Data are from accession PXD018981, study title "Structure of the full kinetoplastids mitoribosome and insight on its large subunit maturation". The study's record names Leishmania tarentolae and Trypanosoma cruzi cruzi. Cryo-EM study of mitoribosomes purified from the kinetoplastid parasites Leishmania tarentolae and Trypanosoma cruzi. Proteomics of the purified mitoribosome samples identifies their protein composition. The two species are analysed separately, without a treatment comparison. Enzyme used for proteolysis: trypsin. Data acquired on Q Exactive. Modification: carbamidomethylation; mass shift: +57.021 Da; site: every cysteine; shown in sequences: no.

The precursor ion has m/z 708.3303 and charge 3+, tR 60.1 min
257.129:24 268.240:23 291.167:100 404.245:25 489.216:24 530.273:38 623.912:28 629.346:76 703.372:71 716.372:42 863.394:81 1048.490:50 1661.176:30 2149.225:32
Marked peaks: b4-NH3^2 (257.129), y3 (291.167), y4 (404.245), b4 (530.273), b5 (629.346), y7 (703.372), b6 (716.372), y8 (863.394), y10 (1048.490)
What it could be: {"MREIVSCQAGQCGNQIGSK": 0.90}
PTMs: only the fixed ones
Molecular formula: C83H143N29O30S3
Mass error: -1.3 ppm
Backbone bonds with an ion: 8 of 18